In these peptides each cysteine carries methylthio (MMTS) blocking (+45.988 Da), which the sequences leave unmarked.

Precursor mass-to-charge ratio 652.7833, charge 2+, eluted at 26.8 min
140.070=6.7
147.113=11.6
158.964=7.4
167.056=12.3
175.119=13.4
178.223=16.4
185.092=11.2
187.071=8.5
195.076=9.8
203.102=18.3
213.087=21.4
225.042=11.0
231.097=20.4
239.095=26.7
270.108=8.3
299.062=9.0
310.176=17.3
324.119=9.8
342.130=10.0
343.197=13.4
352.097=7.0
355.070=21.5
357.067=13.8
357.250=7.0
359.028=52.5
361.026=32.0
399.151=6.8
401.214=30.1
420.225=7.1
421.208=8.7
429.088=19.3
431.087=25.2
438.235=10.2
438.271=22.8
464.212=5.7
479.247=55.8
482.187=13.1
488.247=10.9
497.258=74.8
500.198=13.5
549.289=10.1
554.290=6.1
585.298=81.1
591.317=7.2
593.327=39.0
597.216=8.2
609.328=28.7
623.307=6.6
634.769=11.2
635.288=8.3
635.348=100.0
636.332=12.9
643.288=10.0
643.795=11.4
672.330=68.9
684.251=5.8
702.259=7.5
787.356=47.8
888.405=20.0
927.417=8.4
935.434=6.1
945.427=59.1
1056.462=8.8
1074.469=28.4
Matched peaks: 175.119 (y1); 401.214 (y3); 488.247 (y4); 585.298 (y5); 672.330 (y6); 787.356 (y7); 888.405 (y8); 945.427 (y9); 1074.469 (y10); 231.097 (b2); 927.417 (y9-H2O); 464.212 (y9-H2O++); 1056.462 (y10-H2O); 213.087 (b2-H2O); 342.130 (b3-H2O); 399.151 (b4-H2O); 500.198 (b5-H2O); 702.259 (b7-H2O); 203.102 (a2)
Assignment: ETEGTDSPSPER
ID confidence: 99%
Close rivals: none
Mods: none | Calculated monoisotopic mass: 1303.5528 Da | Intensity explained: 37% | Bond coverage: 9 of 11 | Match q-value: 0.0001 | From protein: RNA-binding protein 20 (Rbm20, Q3UQS8) | Protein positions: 1176-1187 | Protein's organism: Mus musculus | Precursor neutral mass: 1303.552 Da | Order not shown by the fragments: E1-T2, P10-E11

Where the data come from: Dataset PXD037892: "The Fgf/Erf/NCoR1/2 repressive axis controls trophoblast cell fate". Taxon: Mus musculus. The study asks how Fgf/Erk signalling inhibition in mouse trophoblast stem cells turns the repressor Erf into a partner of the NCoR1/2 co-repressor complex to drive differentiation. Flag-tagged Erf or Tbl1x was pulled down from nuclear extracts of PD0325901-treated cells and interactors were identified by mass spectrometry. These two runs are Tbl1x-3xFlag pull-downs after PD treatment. Experimental condition: strain: TSGFP trophoblast stem cell line; material: trophoblast stem cells; genotype: Tbl1x-3xFlag overexpression; treatment: PD0325901; dose: 3 µM; extract: anti-FLAG co-immunoprecipitation of nuclear extract, on-bead digest; method: Orbitrap Fusion Lumos. The protease here was trypsin. The fragments were produced by HCD.